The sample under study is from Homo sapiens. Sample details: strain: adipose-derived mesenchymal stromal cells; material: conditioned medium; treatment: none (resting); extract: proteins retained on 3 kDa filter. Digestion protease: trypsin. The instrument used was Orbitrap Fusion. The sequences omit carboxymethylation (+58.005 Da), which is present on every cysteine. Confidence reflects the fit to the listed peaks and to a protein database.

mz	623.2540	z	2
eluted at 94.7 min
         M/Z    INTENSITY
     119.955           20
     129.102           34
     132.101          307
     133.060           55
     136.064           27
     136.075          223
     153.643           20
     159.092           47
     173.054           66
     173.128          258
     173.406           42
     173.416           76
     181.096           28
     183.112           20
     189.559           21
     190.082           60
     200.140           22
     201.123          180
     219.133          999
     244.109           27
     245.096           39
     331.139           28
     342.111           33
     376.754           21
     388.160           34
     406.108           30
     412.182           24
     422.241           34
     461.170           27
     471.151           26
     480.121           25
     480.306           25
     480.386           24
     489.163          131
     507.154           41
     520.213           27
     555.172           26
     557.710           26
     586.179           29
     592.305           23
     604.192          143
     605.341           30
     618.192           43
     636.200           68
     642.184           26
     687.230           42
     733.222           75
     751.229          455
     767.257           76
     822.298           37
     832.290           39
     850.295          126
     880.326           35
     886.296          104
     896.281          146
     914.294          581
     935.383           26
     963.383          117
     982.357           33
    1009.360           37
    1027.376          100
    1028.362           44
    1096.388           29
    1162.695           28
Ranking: {"M[Oxidation]PCTEDYLSL": "highly likely, 90%", "MP[Oxidation]CTEDYLSL": "less likely, 5%"}
The site of the modification is ambiguous.
Modified residues: oxidation on M1
Formula: C52H80N10O21S2
Calculated mass: 1244.4941 Da
Mass error: -0.5 ppm
Explained intensity: 74%
Cleavages seen: 8 of 9
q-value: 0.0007
Protein: Albumin (ALB, P02769)
Location: 469-478
Protein's organism: Bos taurus
Neutral mass: 1244.493 Da
Specificity: one end was not made by the enzyme
Assignments, taking the likeliest candidate: 219.133 y2 | 914.294 b7 | 751.229 b6 | 132.101 y1 | 136.075 imm. Y | 201.123 y2-H2O | 896.281 b7-H2O | 604.192 int(PCTED) | 489.163 int(PCTE) | 850.295 b7-CH4SO | 963.383 b8-CH4SO | 886.296 a7 | 1027.376 b8 | 767.257 int(PCTEDY) | 733.222 b6-H2O | 636.200 b5 | 618.192 b5-H2O | 687.230 b6-CH4SO | 507.154 b4 | 245.096 b2 | 1009.360 b8-H2O | 342.111 b3-CH4SO | 406.108 b3 | 1096.388 b9-H2O | 181.096 b2-CH4SO | 592.305 y5-H2O